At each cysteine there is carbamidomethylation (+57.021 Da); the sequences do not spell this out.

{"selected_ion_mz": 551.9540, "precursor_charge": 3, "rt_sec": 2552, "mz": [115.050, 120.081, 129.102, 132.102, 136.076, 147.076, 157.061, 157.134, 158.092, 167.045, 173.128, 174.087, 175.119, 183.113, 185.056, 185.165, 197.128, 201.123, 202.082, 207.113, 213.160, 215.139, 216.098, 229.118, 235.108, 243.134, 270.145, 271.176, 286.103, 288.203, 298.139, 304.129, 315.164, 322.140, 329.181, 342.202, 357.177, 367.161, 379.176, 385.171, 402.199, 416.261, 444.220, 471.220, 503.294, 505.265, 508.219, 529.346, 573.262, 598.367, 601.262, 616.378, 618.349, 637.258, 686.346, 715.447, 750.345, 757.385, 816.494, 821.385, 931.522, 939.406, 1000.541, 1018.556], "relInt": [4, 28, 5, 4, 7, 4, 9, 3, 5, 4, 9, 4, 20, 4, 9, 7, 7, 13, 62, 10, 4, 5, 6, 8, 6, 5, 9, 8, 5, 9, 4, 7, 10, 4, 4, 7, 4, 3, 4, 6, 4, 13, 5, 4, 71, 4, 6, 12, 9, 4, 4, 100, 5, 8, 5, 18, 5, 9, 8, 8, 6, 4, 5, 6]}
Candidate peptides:
1) SNISSFSDTVLSQIR - confident, 99%
Molecular formula: C70H116N20O26; Theoretical neutral mass: 1652.8370 Da; Precursor mass error: +1.9 ppm; Share of listed intensity explained: 73%; Bonds covered: 12 of 14; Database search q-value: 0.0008; Protein match: Toxic anion resistance family protein (Cst_c05840, L7VM90); Protein's organism: Thermoclostridium stercorarium; Measured neutral mass: 1652.840 Da
Assignments: 175.12 y(1) +R | 288.20 y(2) +I | 416.26 y(3) +Q | 503.29 y(4) +S | 616.38 y(5) +L | 715.45 y(6) +V | 816.49 y(7) +T | 931.52 y(8) +D | 1018.56 y(9) +S | 202.08 b(2) +SN | 315.16 b(3) +I | 402.20 b(4) +S | 939.41 b(9) | 158.09 y(1)-NH3 | 271.18 y(2)-NH3 | 598.37 y(5)-H2O | 1000.54 y(9)-H2O | 185.06 b(2)-NH3 | 298.14 b(3)-NH3 | 385.17 b(4)-NH3 | 471.22 b(5)-H2O | 174.09 a(2) | 173.13 int(IS-CO) | 183.11 int(IS-H2O) | 185.17 int(VL-CO) | 201.12 int(IS) | 207.11 int(SF-CO) | 213.16 int(VL) | 216.10 int(SQ) | 235.11 int(SF) | 304.13 int(SSF-H2O) | 322.14 int(SSF) | 329.18 int(LSQ) | 120.08 F immonium

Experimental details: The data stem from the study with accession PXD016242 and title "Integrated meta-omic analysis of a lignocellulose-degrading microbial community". Conditions of this sample: organism: SEM1b microbial consortium (Ruminiclostridium thermocellum, Coprothermobacter proteolyticus, Methanothermobacter thermautotrophicus and others); material: cells from culture; medium: spruce cellulose medium; time: 38 h. The enzyme used for digestion was trypsin. Spectra were acquired by HCD fragmentation; the instrument was Q Exactive.